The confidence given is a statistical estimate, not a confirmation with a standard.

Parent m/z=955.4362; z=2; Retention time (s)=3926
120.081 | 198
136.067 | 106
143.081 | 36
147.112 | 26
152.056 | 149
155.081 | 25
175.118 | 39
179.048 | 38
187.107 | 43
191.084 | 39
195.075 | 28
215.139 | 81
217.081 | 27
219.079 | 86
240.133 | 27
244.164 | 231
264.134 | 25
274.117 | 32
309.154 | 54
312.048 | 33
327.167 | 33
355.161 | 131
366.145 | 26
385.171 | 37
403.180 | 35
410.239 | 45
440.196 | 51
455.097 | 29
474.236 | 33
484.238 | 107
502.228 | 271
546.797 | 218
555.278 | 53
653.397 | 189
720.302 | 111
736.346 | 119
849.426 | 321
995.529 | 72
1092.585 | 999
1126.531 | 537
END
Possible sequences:
1) SMFGS(ph)LDPPNMPQALPK - leaning, 80%
Neutral mass: 1908.858 Da
Matched peaks: {"120.081": "immonium F", "147.112": "y1", "191.084": "a2", "219.079": "b2", "244.164": "y2", "309.154": "int PPN", "366.145": "b3", "410.239": "int PQAL", "440.196": "int PPNM", "546.797": "y10 2+", "653.397": "y6", "720.302": "b7-H3PO4", "995.529": "y9", "1092.585": "y10"}

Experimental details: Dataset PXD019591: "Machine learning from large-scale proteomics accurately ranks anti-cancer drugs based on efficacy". The biological source of the sample is Homo sapiens. Conditions of this sample: material: cancer cell line. enzyme=trypsin. The measurements were made on Q Exactive Plus.